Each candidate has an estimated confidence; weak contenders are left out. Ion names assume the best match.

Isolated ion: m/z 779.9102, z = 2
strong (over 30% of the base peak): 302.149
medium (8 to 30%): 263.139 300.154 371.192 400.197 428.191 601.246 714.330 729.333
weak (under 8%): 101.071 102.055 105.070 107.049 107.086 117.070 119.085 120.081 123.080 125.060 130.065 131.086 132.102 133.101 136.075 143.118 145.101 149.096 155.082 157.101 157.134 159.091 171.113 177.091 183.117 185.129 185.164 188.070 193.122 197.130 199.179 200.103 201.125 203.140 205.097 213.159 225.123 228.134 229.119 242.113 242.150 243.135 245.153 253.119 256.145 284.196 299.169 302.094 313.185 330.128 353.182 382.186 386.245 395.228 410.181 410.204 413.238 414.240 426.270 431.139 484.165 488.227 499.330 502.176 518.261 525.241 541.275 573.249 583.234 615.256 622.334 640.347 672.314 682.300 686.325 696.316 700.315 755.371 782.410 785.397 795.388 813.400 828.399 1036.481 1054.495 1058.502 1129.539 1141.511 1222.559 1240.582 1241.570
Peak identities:
y1	132.102
y2	203.140
b2	185.129
b4	426.270
b10	1058.502
b11	1129.539
y3-18	313.185
y4-17	413.238
b8-18	782.410
a2	157.134
immonium Q	101.071
immonium E	102.055
Ranked matches:
- ALIQMGSVEEAVQAL (low)
Measured neutral mass: 1557.806 Da

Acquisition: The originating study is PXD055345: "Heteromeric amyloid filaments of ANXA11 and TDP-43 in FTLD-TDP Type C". This one is from Homo sapiens. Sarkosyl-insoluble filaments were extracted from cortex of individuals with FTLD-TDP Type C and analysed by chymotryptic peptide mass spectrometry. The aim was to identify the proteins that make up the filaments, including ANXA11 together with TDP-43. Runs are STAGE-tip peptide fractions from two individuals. The sample: material: prefrontal cortex, sarkosyl-insoluble filament extract; clinical group: FTLD-TDP type C; extract: sarkosyl-insoluble, chymotrypsin digest; fraction: 4. Digest: chymotrypsin. Measured on Q Exactive Plus (HCD).